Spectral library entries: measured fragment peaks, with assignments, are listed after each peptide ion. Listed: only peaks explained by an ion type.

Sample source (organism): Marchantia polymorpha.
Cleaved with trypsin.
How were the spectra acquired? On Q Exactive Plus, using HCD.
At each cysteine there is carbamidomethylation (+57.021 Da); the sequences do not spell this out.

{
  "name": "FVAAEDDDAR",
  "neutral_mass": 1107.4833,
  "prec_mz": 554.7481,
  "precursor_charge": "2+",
  "peakList": [
  {"mz": 102.055, "rel_int": 5, "ion": "imm. E"},
  {"mz": 115.086, "rel_int": 5, "ion": "internal AA-CO"},
  {"mz": 120.081, "rel_int": 82, "ion": "imm. F"},
  {"mz": 143.081, "rel_int": 5, "ion": "internal AA"},
  {"mz": 143.117, "rel_int": 3, "ion": "internal VA-CO"},
  {"mz": 171.112, "rel_int": 3, "ion": "internal VA"},
  {"mz": 175.118, "rel_int": 15, "ion": "y1"},
  {"mz": 201.085, "rel_int": 3, "ion": "internal AE"},
  {"mz": 219.148, "rel_int": 98, "ion": "a2"},
  {"mz": 242.148, "rel_int": 2, "ion": "internal VAA"},
  {"mz": 246.155, "rel_int": 33, "ion": "y2"},
  {"mz": 247.143, "rel_int": 37, "ion": "b2"},
  {"mz": 318.180, "rel_int": 12, "ion": "b3"},
  {"mz": 361.182, "rel_int": 7, "ion": "y3"},
  {"mz": 476.208, "rel_int": 10, "ion": "y4"},
  {"mz": 591.234, "rel_int": 10, "ion": "y5"},
  {"mz": 702.263, "rel_int": 3, "ion": "y6-H2O"},
  {"mz": 720.278, "rel_int": 17, "ion": "y6"},
  {"mz": 791.314, "rel_int": 30, "ion": "y7"},
  {"mz": 862.351, "rel_int": 100, "ion": "y8"},
  {"mz": 961.417, "rel_int": 5, "ion": "y9"}
]
}
ID confidence: 0.99